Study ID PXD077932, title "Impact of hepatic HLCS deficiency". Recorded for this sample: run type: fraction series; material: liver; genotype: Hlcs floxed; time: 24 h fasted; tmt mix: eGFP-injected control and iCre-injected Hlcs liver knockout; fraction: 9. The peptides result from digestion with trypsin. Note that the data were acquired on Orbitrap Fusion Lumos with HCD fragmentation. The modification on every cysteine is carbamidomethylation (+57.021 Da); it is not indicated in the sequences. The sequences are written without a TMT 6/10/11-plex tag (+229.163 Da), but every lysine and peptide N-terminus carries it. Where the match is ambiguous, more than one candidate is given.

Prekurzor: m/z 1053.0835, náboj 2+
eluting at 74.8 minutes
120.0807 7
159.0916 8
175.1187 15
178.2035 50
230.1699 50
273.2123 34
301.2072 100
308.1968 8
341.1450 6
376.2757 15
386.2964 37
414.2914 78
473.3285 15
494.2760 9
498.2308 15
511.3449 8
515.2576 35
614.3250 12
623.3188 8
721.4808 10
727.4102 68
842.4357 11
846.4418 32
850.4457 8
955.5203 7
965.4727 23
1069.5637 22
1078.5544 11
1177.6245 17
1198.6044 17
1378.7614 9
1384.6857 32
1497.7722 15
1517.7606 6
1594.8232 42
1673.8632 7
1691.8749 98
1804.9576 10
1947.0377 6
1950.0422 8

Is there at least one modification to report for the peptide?
No reportable modification.

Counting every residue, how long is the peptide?
Residue count: 17.

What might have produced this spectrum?
  ALPPLWENLDLVPAGDR - 99%

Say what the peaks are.
301.2072 -> b1 | 1691.8749 -> y15 | 414.2914 -> b2 | 727.4102 -> y7 | 230.1699 -> tag ion | 1594.8232 -> y14 | 386.2964 -> a2 | 515.2576 -> y5 | 273.2123 -> a1 | 1384.6857 -> y12 | 846.4418 -> y15²⁺ | 1069.5637 -> y10 | 1198.6044 -> y11 | 175.1187 -> y1 | 1497.7722 -> y13 | 498.2308 -> y5-NH3 | 614.3250 -> y6 | 842.4357 -> y8 | 1804.9576 -> y16 | 721.4808 -> b5 | 494.2760 -> int PPLW | 1378.7614 -> b10 | 623.3188 -> int PPLWE | 159.0916 -> imm(W) | 308.1968 -> int LPP | 511.3449 -> b3 | 955.5203 -> y9 | 1673.8632 -> y15-H2O | 341.1450 -> int PAGD

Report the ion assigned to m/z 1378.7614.
m/z: 1378.7614 | Ion: b10 | Description: the first 10 residues (ALPPLWENLD), charge 1+

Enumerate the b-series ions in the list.
b1, b2, b3, b5 and b10.

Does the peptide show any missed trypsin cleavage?
None were missed.

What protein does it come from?
Carbonic anhydrase 5B, mitochondrial (Ca5b, Q9QZA0), residues 47 to 63.